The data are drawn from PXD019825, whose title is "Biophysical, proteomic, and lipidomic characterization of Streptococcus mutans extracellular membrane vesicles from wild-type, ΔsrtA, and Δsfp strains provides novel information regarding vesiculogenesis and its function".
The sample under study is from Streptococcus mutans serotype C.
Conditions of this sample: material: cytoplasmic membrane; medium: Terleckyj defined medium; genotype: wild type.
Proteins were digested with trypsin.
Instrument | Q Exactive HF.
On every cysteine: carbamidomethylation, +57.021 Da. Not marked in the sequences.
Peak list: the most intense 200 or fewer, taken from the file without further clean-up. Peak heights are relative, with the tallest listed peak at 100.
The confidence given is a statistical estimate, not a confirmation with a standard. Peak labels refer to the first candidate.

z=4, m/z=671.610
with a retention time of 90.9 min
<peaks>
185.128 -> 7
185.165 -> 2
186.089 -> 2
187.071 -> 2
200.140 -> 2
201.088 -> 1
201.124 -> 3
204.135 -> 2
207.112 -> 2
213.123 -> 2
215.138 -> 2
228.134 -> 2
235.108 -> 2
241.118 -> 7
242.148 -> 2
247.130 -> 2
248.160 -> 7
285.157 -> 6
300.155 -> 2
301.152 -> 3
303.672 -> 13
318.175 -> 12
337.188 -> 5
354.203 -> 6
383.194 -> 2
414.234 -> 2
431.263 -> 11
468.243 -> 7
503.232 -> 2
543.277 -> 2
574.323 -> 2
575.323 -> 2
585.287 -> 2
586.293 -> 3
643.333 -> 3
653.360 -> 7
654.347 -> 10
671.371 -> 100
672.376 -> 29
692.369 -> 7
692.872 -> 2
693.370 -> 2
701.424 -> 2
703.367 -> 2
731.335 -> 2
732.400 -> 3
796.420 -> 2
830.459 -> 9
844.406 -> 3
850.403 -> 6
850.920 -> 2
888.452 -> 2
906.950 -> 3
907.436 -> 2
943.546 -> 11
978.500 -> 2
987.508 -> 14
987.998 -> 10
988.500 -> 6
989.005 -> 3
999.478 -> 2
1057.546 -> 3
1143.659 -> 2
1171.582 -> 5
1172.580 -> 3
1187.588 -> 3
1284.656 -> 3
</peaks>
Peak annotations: 248.160 y2 +TK; 731.335 y6; 1057.546 y9 +GLR; 1171.582 y10 +N; 586.293 y10^2; 1284.656 y11 +I; 692.369 y12^2 +V; 888.452 y16^2; 987.508 y18^2 +PT; 643.333 y24^4; 185.128 b2 +LA; 1187.588 b12; 844.406 y15-NH3^2; 978.500 y18-H2O^2; 692.872 y12^2 M+1; 693.370 y12^2 M+2; 1172.580 y10 M+1
Match: LANGLLQPTAGEIVINGLRPCPETK, carrying a sodium ion in place of a proton (+21.982 Da) at an undetermined site [0.40]